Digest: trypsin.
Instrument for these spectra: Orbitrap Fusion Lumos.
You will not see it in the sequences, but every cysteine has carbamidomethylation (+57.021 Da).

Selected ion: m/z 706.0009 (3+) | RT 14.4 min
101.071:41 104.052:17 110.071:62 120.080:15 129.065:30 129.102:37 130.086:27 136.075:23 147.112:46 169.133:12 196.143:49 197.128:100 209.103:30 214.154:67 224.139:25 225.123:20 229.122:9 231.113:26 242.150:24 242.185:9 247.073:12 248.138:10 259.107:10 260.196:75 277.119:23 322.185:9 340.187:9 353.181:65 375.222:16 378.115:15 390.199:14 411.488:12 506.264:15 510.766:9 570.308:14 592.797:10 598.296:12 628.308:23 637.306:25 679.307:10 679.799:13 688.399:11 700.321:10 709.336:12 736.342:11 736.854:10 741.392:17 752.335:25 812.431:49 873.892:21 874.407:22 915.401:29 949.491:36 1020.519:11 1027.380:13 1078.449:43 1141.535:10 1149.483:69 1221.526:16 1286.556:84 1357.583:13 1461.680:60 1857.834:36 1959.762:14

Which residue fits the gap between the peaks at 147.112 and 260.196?
Spacing 113.084 -> leucine or isoleucine (L/I), residue mass 113.084.

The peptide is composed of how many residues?
Residues: 17.

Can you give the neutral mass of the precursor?
The value is 2114.981 Da, the product of (m/z − 1.00728) and 3.

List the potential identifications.
QIQFEIAHAYYDMMDLK
Match probability: 99%

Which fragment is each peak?
101.071 = a1+ | 104.052 = imm(M) | 110.071 = imm(H) | 120.080 = imm(F) | 129.102 = y1-H2O+ | 130.086 = y1-NH3+ | 136.075 = imm(Y) | 147.112 = y1+ | 209.103 = int. AH | 214.154 = a2+ | 224.139 = b2-H2O+ | 225.123 = b2-NH3+ | 242.150 = b2+ | 242.185 = y2-H2O+ | 247.073 = int. DM | 259.107 = int. FE-H2O | 260.196 = y2+ | 277.119 = int. FE | 322.185 = int. IAH | 353.181 = b3-NH3+ | 375.222 = y3+ | 378.115 = int. DMM | 390.199 = int. FEI | 506.264 = y4+ | 510.766 = b9-H2O++ | 592.797 = b10-NH3++ | 628.308 = b5-H2O+ | 637.306 = y5+ | 679.307 = y11++ | 700.321 = parent-NH3+++ | 741.392 = b6-H2O+ | 752.335 = y6+ | 812.431 = b7-H2O+ | 873.892 = y14++ | 915.401 = y7+ | 949.491 = b8-H2O+ | 1020.519 = b9-H2O+ | 1078.449 = y8+ | 1149.483 = y9+ | 1286.556 = y10+ | 1357.583 = y11+ | 1461.680 = b12-H2O+ | 1857.834 = y15-NH3+

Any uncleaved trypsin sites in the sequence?
No.

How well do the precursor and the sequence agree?
Referenced to the computed m/z of 706.0008, the error is +0.2 ppm.

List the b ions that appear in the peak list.
b2.

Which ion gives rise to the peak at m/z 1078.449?
The peak at m/z 1078.449 is assigned to y8+, which represents the last 8 residues (YYDMMDLK), charge 1+.